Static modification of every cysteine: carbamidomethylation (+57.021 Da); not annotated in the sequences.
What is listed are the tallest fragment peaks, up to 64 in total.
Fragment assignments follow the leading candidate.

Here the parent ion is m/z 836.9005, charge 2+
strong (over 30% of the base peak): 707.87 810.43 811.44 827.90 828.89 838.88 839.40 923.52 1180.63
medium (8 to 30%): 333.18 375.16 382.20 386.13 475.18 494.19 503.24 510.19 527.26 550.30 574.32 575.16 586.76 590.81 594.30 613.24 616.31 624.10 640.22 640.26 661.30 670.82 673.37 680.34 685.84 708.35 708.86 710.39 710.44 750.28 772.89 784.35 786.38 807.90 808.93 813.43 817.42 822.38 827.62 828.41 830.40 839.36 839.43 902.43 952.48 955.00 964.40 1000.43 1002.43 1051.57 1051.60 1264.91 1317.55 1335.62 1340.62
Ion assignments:
827.90,prec-H2O^2+
923.52,y8
707.87,y12^2+
810.43,y7
1180.63,y10
590.81,y10^2+
475.18,b4-H2O
750.28,b6
333.18,y3
574.32,y5
1000.43,b8
670.82,b11^2+
828.41,prec-NH3^2+
673.37,y6
1051.60,y9
1340.62,b11
Hits:
- EEYAEQLHVQLADK (0.99)
Modifications: none
Molecular formula: C73H113N19O26
Theoretical neutral mass: 1671.8104 Da
Explained intensity: 36%
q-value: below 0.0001
Order taken from the database: Y3-A4, Q10-L11, A12-K14

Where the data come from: Conditions of this sample: organism: Macaca fascicularis; material: sperm. Peptides were produced with trypsin as the protease. Instrument | timsTOF Pro.